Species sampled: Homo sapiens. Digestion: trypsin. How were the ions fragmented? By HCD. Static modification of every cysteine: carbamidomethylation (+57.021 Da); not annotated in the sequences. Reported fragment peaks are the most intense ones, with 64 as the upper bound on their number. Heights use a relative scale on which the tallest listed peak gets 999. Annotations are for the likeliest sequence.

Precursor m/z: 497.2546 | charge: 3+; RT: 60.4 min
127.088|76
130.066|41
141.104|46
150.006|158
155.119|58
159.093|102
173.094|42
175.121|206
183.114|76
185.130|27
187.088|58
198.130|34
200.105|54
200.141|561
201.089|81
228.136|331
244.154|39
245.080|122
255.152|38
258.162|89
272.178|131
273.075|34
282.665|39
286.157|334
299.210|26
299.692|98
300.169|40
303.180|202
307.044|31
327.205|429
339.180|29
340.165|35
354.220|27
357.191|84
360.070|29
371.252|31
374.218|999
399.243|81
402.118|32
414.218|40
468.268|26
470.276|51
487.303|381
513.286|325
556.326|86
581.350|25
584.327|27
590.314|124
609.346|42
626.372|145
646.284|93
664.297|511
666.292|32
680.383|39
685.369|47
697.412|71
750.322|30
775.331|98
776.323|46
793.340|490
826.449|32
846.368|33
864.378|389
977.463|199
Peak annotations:
175.121,y1
303.180,y2
228.136,b2
327.205,b3
513.286,b4
626.372,b5
697.412,b6
826.449,b7
286.157,y2-NH3
609.346,b5-NH3
680.383,b6-NH3
200.141,a2
299.210,a3
399.243,IVW internal
159.093,imm. W
Candidate sequences:
* NIVWIAECISQR picked at isotope +1 | leaning
* NIVWIAECISQ[+0.9840]R | doubtful
A deamidated peptide is hard to tell from a heavier isotope of the unmodified one.
Measured neutral mass: 1488.742 Da (M+1 peak)